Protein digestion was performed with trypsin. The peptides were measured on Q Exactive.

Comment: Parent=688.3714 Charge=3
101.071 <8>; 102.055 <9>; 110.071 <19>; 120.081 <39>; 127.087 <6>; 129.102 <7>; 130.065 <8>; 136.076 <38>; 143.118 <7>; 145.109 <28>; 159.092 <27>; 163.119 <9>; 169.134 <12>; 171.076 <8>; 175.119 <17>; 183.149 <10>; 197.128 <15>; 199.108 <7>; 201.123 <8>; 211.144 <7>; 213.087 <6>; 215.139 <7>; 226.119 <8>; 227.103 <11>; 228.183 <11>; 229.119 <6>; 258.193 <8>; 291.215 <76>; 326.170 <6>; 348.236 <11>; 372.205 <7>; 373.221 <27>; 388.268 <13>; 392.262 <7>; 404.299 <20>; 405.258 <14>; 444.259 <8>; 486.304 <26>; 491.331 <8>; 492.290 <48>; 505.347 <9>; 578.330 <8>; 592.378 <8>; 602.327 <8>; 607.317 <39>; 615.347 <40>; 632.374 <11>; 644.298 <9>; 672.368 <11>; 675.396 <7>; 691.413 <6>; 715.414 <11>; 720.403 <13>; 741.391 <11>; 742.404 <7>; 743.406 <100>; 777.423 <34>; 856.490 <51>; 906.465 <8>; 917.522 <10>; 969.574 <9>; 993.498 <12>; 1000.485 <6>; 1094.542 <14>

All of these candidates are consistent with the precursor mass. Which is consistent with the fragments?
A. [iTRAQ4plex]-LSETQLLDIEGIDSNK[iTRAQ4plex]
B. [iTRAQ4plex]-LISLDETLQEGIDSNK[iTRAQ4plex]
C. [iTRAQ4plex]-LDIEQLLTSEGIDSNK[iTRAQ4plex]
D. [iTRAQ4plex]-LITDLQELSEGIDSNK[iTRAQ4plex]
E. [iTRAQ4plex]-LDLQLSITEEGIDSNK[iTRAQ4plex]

It's C: [iTRAQ4plex]-LDIEQLLTSEGIDSNK[iTRAQ4plex]. Ion matches (b and y): 8 for A, 8 for B, 16 for C, 9 for D and 10 for E.

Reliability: 99%
Interpreted peaks: 291.215 [y1], 405.258 [y2], 492.290 [y3], 607.317 [y4], 720.403 [y5], 777.423 [y6], 906.465 [y7], 993.498 [y8], 1094.542 [y9], 258.193 [b1], 373.221 [b2], 486.304 [b3], 615.347 [b4], 743.406 [b5], 856.490 [b6], 969.574 [b7], 715.414 [a5], 197.128 [int LT-H2O], 201.123 [int DI-CO], 215.139 [int LT], 229.119 [int DI], 101.071 [imm. Q], 102.055 [imm. E], 145.109 [whole tag]